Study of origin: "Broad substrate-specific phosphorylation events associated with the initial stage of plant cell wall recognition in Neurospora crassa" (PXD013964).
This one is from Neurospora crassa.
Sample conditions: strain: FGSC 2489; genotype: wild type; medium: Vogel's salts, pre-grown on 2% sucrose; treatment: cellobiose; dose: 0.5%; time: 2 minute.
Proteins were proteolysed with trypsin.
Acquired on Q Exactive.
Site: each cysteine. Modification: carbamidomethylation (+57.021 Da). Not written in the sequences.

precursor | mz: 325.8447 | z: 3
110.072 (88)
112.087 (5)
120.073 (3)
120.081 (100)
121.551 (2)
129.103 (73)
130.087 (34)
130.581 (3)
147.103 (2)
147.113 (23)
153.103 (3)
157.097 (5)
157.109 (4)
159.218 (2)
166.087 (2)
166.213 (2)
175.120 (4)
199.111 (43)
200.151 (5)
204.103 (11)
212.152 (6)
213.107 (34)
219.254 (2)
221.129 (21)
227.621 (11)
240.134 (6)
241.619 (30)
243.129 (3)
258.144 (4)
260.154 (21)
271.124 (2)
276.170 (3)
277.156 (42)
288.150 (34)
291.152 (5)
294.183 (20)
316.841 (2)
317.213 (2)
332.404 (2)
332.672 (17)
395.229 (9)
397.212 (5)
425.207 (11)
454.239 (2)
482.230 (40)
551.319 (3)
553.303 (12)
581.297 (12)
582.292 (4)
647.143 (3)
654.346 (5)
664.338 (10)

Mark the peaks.
147.113 is y1; 294.183 is y2; 395.229 is y3; 551.319 is y5; 288.150 is b2; 425.207 is b3; 213.107 is b3^2; 482.230 is b4; 241.619 is b4^2; 581.297 is b5; 291.152 is b5^2; 129.103 is y1-18; 130.087 is y1-17; 276.170 is y2-18; 277.156 is y2-17; 271.124 is b2-17; 204.103 is b3-18^2; 664.338 is b6-18; 332.672 is b6-18^2; 260.154 is a2; 397.212 is a3; 553.303 is a5; 157.097 is int. GV; 240.134 is int. GVT-18; 258.144 is int. GVT; 110.072 is imm(H); 112.087 is imm(R-17); 120.081 is imm(F)

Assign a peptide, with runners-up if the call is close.
RMHGVTFK - 0.99

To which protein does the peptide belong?
60s ribosomal protein (NCU08344, Q7RW15), residues 30 to 37.

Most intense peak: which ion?
The ion at m/z 120.081 is imm(F), corresponding to the immonium ion of phenylalanine.

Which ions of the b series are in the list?
b2, b3, b4 and b5.

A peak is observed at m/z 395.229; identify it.
m/z 395.229 is labelled y3, which refers to the last 3 residues (TFK), charge 1+.